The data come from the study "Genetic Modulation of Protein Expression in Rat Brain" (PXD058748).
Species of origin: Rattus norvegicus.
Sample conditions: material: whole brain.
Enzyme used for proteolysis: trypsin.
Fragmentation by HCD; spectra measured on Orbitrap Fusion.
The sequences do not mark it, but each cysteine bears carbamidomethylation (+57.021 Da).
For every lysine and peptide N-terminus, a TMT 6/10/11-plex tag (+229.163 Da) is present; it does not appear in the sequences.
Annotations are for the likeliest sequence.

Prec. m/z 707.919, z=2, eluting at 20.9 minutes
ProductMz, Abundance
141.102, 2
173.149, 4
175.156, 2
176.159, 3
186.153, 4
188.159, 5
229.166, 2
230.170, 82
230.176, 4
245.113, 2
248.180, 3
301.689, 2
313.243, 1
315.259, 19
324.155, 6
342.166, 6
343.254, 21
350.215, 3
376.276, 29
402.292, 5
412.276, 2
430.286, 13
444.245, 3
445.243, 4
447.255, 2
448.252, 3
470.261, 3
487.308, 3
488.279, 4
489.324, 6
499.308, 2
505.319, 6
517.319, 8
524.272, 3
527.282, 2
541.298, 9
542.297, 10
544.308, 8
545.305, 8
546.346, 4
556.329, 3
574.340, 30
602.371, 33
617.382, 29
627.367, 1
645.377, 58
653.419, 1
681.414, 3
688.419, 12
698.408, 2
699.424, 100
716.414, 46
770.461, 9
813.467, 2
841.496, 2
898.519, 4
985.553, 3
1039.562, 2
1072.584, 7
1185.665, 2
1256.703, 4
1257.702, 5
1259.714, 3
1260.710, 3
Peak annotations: 376.276 is y1+ +K, 505.319 is y2+ +E, 602.371 is y3+ +P, 699.424 is y4+ +P, 770.461 is y5+ +A, 841.496 is y6+ +A, 898.519 is y7+ +G, 985.553 is y8+ +S, 1072.584 is y9+ +S, 343.254 is b1+ +L, 430.286 is b2+ +S, 517.319 is b3+ +S, 574.340 is b4+ +G, 645.377 is b5+ +A, 716.414 is b6+ +A, 813.467 is b7+ +P, 1039.562 is b9+ +PE, 487.308 is y2-H2O+, 681.414 is y4-H2O+, 412.276 is b2-H2O+, 499.308 is b3-H2O+, 556.329 is b4-H2O+, 627.367 is b5-H2O+, 698.408 is b6-H2O+, 315.259 is a1+, 402.292 is a2+, 489.324 is a3+, 546.346 is a4+, 617.382 is a5+, 688.419 is a6+, 324.155 is internal PPE, 230.170 is cleaved tag
Top candidate: LSSGAAPPEK (very strong, 99%)
Explained intensity: 82%
Backbone bonds with an ion: 9 of 9
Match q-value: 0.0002
Measured neutral mass: 1413.823 Da
Order taken from the database: none